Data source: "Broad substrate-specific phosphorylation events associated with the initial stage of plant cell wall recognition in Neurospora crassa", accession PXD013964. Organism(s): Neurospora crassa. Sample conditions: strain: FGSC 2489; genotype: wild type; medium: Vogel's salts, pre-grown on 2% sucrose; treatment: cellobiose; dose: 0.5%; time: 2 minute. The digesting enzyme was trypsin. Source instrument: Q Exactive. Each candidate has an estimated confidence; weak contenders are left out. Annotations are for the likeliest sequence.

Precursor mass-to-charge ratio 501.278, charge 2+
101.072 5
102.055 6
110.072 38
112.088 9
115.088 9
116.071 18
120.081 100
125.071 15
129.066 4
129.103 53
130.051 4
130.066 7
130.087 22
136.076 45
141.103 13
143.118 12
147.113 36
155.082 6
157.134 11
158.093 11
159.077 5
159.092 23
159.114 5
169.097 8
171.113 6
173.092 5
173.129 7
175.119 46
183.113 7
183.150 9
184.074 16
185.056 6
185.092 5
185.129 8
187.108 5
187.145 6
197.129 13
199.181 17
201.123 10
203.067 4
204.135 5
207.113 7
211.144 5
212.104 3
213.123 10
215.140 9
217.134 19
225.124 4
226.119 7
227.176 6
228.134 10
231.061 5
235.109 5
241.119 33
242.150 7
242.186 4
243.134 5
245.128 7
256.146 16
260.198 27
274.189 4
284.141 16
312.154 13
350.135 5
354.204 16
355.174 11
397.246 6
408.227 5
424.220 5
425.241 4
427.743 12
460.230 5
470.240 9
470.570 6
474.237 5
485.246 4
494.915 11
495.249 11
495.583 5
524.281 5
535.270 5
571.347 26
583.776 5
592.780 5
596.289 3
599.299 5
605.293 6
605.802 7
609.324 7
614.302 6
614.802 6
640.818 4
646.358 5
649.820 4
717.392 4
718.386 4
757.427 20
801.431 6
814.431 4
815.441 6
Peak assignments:
immonium F	120.081
y1-H2O	129.103
y1	147.113
y2	260.198
y5	571.347
immonium W	159.092
y1-NH3	130.087
y6	757.427
a2	217.134
int. PE(me)I	354.204
int. APE(me)	312.154
y7^2+	427.743
b2	245.128
b5	599.299
y2-H2O	242.186
int. APE(me)I	425.241
Proposed peptide: FPWAPE(me)IK
Match confidence: highly likely
Monoisotopic mass: 1000.5382 Da | Backbone bonds with an ion: 6 of 7 | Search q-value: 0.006 | Source protein: Homoserine kinase (thr-4, Q1K791) | Protein positions: 210-217 | Taxon: Neurospora crassa | Order not fixed by the main ion series: A4-P5